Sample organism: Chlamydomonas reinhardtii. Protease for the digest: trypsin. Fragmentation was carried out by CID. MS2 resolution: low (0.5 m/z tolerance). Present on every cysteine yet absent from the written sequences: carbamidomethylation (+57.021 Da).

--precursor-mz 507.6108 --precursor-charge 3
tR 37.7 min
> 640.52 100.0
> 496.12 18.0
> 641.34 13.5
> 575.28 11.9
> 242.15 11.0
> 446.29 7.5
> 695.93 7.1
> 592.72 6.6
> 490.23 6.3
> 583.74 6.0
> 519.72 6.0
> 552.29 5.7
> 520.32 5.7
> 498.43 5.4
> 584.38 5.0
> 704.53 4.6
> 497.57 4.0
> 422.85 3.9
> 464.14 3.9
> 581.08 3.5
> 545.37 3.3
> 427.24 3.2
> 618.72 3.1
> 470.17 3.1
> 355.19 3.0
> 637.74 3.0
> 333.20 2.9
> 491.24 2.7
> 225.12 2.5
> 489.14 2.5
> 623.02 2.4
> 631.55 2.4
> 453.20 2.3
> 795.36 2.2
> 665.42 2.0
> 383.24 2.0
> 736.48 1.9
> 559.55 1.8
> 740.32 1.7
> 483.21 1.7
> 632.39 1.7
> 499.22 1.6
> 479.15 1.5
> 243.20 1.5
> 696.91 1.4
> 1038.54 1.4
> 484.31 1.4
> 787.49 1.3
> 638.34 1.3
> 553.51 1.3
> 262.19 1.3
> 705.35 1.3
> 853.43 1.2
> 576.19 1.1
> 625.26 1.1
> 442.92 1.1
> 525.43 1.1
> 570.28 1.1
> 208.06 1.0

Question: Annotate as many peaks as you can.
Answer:
496.12 y4
519.72 y9^2
583.74 y10^2 +Q
640.52 y11^2 +L
704.53 y12^2 +Q
242.15 b2 +LQ
355.19 b3 +L
225.12 b2-17
575.28 y10-17^2 or y10-18^2

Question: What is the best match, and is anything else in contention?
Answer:
1. LQLQGQLDELHAR, confident